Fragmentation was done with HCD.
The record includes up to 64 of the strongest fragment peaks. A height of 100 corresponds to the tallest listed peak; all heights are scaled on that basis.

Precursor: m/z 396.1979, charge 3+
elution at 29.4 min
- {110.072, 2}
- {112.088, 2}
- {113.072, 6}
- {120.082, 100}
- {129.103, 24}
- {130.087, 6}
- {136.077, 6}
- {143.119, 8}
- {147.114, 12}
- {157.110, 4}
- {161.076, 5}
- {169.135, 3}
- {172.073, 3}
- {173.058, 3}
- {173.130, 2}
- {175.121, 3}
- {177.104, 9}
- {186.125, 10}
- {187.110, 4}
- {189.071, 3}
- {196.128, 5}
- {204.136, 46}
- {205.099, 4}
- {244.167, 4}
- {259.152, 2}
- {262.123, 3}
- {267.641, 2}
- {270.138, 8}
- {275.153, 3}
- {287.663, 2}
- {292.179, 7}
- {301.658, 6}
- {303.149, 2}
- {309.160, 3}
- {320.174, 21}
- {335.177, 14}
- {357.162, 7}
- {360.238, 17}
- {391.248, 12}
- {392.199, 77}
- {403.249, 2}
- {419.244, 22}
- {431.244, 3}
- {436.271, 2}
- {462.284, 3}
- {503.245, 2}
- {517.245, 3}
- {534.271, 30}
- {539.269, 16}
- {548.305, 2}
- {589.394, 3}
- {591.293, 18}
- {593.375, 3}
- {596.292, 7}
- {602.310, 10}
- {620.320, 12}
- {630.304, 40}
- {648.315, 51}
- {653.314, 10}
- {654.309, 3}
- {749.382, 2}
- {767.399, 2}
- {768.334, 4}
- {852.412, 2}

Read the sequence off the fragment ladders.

Precursor m/z 396.1979 at 3+ works out to 1185.572 Da neutral mass.

Stepping through the y ions from the C-terminus, beginning from water plus a proton (19.018):
y1 147.114: +128.096 = K
y2 204.136: +57.022 = G
y3 335.177: +131.041 = M
y4 392.199: +57.022 = G
y5 539.269: +147.070 = F
y6 596.292: +57.023 = G
y7 653.314: +57.022 = G
y8 768.334: +115.020 = D
Taking the last y ion from MH+ leaves 418.25 = residues not identified by this step

b series read N-terminus first; origin at a proton (1.007):
b2 320.174: +319.167 = a gap that could be R + Y
b3 419.244: +99.070 = V
b4 534.271: +115.027 = D
b5 591.293: +57.022 = G
b6 648.315: +57.022 = G
b8 852.412: +204.097 = a gap that could be F + G
From the final b ion to the full peptide (MH+, water subtracted): 316.16 = residues not identified by this step

These steps get as far as [319.167 Da]VDGGFGMGK, leaving the gaps open.

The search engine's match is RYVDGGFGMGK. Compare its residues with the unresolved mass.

The gap of 319.167 is RY, calculated 319.164.
Calculated mass 1185.560 Da; observed 1185.572 Da.

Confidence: 99%
Matched peaks: y(1) (147.114), y(2) (204.136), y(3) (335.177), y(4) (392.199), y(5) (539.269), y(5)++ (270.138), y(6) (596.292), y(7) (653.314), y(8) (768.334), b(2) (320.174), b(3) (419.244), b(4) (534.271), b(4)++ (267.641), b(5) (591.293), b(6) (648.315), b(8) (852.412), y(1)-H2O (129.103), y(1)-NH3 (130.087), y(2)-H2O (186.125), y(2)-NH3 (187.110), b(2)-NH3 (303.149), b(4)-NH3 (517.245), b(6)-H2O (630.304), a(2) (292.179), a(3) (391.248), a(6) (620.320), int GM-CO (161.076), int DG (173.058), int GF-CO (177.104), int GM (189.071), int GF (205.099), int GGF (262.123), R-NH3 immonium (112.088), F immonium (120.082), Y immonium (136.077)